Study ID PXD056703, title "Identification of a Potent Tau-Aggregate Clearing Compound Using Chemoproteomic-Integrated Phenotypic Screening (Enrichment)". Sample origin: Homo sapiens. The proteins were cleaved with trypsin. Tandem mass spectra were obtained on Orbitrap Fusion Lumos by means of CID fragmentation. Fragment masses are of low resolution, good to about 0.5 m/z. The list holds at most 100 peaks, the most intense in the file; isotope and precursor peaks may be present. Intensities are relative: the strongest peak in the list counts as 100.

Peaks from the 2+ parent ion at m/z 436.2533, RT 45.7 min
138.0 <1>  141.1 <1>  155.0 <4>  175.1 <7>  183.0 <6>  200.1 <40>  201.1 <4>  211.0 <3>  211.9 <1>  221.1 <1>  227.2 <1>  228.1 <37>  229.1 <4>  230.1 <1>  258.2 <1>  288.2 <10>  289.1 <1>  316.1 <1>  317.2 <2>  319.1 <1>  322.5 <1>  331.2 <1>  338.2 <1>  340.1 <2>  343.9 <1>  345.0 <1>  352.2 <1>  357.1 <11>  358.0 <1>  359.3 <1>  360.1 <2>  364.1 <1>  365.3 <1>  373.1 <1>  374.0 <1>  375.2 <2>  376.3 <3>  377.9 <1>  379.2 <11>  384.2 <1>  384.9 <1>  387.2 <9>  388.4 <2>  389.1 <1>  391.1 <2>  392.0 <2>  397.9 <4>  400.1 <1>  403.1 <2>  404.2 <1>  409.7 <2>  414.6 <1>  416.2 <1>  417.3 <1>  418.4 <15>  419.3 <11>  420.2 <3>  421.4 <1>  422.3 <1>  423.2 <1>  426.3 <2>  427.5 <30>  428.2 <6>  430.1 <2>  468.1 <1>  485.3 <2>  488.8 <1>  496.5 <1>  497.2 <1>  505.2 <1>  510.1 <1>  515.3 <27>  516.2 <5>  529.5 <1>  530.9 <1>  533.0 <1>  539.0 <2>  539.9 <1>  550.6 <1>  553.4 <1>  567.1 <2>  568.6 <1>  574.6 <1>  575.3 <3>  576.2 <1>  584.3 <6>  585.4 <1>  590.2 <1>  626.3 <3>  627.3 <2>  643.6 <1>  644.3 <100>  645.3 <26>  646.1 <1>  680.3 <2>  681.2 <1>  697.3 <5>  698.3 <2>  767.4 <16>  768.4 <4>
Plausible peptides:
- NLEQVLR - confident
Precursor mass error: -0.3 ppm
Explained intensity: 68%
Backbone bonds with an ion: 6 of 6
Observed mass: 870.492 Da
Order not fixed by the main ion series: none
Assigned peaks:
  175.1 y1
  200.1 a2
  211.0 b2-17
  228.1 b2
  288.2 y2
  357.1 b3
  358.0 b3 isotope
  379.2 y6^2
  387.2 y3
  427.5 precursor-18^2
  485.3 b4
  515.3 y4
  516.2 y4 isotope
  584.3 b5
  585.4 b5 isotope
  626.3 y5-18
  644.3 y5
  645.3 y5 isotope
  680.3 b6-17
  697.3 b6
  698.3 b6 isotope